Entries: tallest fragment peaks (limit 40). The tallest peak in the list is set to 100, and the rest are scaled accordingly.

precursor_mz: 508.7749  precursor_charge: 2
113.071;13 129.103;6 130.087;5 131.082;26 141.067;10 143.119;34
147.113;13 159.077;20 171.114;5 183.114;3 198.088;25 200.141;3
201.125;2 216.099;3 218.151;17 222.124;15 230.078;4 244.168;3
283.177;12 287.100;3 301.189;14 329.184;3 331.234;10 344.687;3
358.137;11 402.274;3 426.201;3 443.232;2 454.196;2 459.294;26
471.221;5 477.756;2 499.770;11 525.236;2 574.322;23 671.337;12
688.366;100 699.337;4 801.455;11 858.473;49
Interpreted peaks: {"688.366": "y7", "858.473": "y9", "143.119": "internal GI-CO", "459.294": "y5", "131.082": "a2", "198.088": "b3-H2O", "574.322": "y6", "159.077": "b2", "218.151": "y2", "301.189": "a4", "147.113": "y1", "671.337": "y7-NH3", "801.455": "y8", "358.137": "internal NDGA", "499.770": "prec-H2O++", "331.234": "y3", "141.067": "b2-H2O", "129.103": "y1-H2O", "171.114": "internal GI", "130.087": "y1-NH3", "230.078": "internal ND", "426.201": "b5-NH3", "216.099": "b3", "402.274": "y4", "329.184": "b4", "344.687": "y7++", "287.100": "internal NDG", "200.141": "y2-H2O", "201.125": "y2-NH3"}
Possible peptides:
1) GTGINDGALAK: 99%
Mods: none
Chemical formula: C42H73N13O16
Calculated mass: 1015.5298 Da
Error: +5.3 ppm
Share of listed intensity explained: 87%
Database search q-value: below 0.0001
Organism: Acididesulfobacillus acetoxydans
Residues the ladder does not order: G1-T2

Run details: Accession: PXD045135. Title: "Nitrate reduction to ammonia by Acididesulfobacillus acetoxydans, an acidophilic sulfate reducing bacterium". This sample is of Acididesulfobacillus acetoxydans origin. Recorded for this sample: strain: DSM 29876; material: cells; medium: anoxic basal medium with glycerol and yeast extract; time: mid-exponential phase; treatment: sulfate as electron acceptor (20 mM sulfate). Protease: trypsin. Instrument: Orbitrap Exploris 480; fragmentation: HCD.